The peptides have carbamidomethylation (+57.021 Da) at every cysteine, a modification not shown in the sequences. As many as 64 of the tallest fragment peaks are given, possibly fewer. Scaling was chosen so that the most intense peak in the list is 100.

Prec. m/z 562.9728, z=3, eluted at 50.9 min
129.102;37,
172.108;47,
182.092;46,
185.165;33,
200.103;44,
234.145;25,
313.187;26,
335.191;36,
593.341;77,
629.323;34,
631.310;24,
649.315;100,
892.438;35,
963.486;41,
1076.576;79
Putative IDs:
1. QAVIQALADKGAADTSK (confidence 0.90)
Molecular formula: C71H123N21O26; Calculated mass: 1685.8948 Da; Error: +1.0 ppm; Neutral mass: 1685.897 Da; Residues whose order the peaks leave open: Q1-A2, V3-L7, D9-K10, G11-D14, S16-K17
Annotation:
649.315 y7
593.341 b6-18
172.108 a2
182.092 b2-18
200.103 b2
963.486 y10
129.102 y1-18
335.191 y3
892.438 y9
629.323 y13-18^2+
313.187 int(IQA)
234.145 y2
631.310 y7-18

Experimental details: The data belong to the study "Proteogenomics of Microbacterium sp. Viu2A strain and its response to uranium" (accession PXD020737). Sample: Microbacterium sp. The sample: strain: Viu2A. Proteins were proteolysed with trypsin. Instrument | Q Exactive HF.